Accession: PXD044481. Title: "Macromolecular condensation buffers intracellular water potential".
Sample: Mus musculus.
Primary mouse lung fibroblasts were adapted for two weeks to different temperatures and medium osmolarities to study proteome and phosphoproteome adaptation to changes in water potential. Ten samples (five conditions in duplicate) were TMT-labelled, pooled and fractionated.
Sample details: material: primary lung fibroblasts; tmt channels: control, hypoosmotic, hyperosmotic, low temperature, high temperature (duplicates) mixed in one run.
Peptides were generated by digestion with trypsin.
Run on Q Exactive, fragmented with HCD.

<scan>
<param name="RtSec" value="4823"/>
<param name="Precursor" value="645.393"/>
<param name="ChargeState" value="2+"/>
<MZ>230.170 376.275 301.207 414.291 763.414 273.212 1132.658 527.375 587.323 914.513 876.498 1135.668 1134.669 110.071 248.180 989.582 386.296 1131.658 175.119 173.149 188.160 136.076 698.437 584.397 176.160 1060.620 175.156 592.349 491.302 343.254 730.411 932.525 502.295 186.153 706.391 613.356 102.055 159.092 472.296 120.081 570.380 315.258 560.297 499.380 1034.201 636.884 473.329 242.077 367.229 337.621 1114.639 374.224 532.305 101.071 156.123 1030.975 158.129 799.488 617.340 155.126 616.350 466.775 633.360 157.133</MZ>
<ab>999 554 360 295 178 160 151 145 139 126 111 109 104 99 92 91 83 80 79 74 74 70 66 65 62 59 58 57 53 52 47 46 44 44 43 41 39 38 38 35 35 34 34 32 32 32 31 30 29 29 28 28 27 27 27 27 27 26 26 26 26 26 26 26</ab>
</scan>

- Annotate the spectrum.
  230.170 -> intact tag, 376.275 -> y1, 301.207 -> b1, 414.291 -> b2, 763.414 -> y5, 273.212 -> a1, 527.375 -> b3, 914.513 -> b7, 876.498 -> y6, 989.582 -> y7, 386.296 -> a2, 698.437 -> b5, 584.397 -> b4, 592.349 -> y3, 491.302 -> y2, 706.391 -> y4, 499.380 -> a3, 636.884 -> precursor-NH3^2+, 799.488 -> b6

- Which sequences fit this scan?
  (tmt)-ALLGNTDK(tmt)
Match confidence: 0.99

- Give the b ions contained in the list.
  b1, b2, b3, b4, b5, b6 and b7.